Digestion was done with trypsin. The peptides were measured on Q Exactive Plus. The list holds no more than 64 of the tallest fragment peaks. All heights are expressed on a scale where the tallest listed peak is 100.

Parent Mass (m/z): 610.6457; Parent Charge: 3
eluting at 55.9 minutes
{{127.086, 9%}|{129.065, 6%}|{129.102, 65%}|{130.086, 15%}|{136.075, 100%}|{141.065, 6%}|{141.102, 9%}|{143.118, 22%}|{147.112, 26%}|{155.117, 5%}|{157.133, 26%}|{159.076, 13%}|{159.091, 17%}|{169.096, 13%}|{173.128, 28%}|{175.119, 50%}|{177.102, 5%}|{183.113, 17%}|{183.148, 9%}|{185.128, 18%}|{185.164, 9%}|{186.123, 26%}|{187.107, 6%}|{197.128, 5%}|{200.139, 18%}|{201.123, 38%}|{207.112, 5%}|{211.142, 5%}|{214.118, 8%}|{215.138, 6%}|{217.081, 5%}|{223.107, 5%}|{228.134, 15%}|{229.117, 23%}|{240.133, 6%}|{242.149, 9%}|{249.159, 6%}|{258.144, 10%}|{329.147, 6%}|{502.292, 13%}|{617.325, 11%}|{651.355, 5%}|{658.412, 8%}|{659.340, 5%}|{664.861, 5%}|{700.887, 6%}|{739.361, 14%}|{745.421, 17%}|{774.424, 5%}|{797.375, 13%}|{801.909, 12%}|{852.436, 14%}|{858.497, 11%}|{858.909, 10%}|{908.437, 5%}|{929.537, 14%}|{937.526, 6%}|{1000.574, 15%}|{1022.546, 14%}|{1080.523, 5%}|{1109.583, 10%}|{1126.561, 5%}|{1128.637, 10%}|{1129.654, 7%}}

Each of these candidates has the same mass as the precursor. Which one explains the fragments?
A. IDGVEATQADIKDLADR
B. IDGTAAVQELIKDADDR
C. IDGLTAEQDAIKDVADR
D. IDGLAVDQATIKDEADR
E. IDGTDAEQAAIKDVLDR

Answer: E, IDGTDAEQAAIKDVLDR.

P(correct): 99%
Marked peaks: 175.119: y1, 201.123: a2, 229.117: b2, 745.421: y6, 1000.574: y9, 929.537: y8, 502.292: y4, 858.497: y7, 617.325: y5, 1128.637: y10, 858.909: y16²⁺, 258.144: a3, 329.147: int AEQ, 664.861: y12²⁺